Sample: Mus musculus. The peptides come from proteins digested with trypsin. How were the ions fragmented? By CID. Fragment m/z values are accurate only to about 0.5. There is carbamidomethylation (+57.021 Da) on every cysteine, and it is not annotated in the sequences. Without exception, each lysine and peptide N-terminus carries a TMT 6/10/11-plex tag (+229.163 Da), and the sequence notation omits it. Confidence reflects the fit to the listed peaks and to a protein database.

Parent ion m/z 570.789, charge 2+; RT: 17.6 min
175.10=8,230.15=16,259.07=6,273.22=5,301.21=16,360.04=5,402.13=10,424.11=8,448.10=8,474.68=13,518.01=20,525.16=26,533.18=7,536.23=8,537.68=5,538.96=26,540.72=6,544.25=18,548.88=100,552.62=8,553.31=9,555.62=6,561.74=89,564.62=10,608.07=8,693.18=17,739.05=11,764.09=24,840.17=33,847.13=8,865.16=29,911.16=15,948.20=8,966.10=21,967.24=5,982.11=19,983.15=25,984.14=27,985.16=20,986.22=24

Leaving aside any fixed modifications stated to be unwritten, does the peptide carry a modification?
No, none.

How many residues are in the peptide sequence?
Residues: 8.

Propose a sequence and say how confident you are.
ATMCATTR
Estimated confidence: 0.99

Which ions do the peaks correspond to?
y1 (175.10), y4 (448.10), y5 (608.07), y6 (739.05), y7 (840.17), b1 (301.21), b2 (402.13), b3 (533.18), b4 (693.18), b5 (764.09), b6 (865.16), b7 (966.10), y2-NH3 (259.07), y3-NH3 (360.04), b6-H2O (847.13), b7-H2O (948.20), a1 (273.22), parent-H2O²⁺ (561.74), b7 M+1 (967.24)

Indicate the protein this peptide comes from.
Serine--tRNA ligase, cytoplasmic (Sars1, P26638), residues 428 to 435.

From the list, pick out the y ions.
y1, y4, y5, y6 and y7.

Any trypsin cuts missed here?
There are none.